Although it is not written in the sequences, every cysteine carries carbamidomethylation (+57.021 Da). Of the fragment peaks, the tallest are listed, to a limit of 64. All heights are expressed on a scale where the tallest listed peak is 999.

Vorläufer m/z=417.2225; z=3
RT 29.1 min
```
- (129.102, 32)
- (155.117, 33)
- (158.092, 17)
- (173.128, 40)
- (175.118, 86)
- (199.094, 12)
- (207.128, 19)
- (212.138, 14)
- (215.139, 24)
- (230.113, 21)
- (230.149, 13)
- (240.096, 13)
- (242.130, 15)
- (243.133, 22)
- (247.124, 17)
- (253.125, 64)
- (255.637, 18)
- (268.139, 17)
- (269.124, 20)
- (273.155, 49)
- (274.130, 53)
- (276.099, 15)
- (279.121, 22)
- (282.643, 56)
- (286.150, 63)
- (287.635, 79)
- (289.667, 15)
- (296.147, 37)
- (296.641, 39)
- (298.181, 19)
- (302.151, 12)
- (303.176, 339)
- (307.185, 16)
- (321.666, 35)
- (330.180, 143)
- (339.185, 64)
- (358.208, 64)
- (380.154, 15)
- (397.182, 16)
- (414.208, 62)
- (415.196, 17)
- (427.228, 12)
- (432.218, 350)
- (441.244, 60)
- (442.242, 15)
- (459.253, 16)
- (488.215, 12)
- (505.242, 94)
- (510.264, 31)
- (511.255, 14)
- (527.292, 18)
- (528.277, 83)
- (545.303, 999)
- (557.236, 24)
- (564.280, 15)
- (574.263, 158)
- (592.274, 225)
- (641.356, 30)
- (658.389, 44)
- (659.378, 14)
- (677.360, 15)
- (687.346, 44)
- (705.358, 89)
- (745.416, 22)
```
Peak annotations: 158.092 y1-NH3, 175.118 y1, 212.138 b2-H2O, 215.139 int LE-CO, 230.113 int TQ, 230.149 b2, 243.133 int LE, 253.125 b4^2+, 273.155 y4^2+, 276.099 int QM(+15.99), 286.150 y2-NH3, 287.635 b5-H2O^2+, 296.641 b5^2+, 303.176 y2, 358.208 b3, 414.208 y3-H2O, 415.196 y3-NH3, 432.218 y3, 441.244 b4-CH4SO, 488.215 b4-NH3, 505.242 b4, 527.292 y4-H2O, 528.277 y4-NH3, 545.303 y4, 564.280 a5, 574.263 b5-H2O, 592.274 b5, 641.356 y5-NH3, 658.389 y5, 677.360 a6, 687.346 b6-H2O, 705.358 b6, 745.416 y6
Candidate sequences: {"KTQM(+15.99)SILEQR": "99%"}
Elemental formula: C51H92N16O18S | Error: -3.2 ppm | Share of listed intensity explained: 79% | Bonds covered: 8 of 9 | Source protein: ATP-dependent RNA helicase DHX8 (DHX8, Q14562) | Protein positions: 553-562 | Organism: Homo sapiens | Precursor neutral mass: 1248.646 Da

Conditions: Species sampled: Homo sapiens. The protein sample was treated with trypsin for digestion. These are HCD spectra.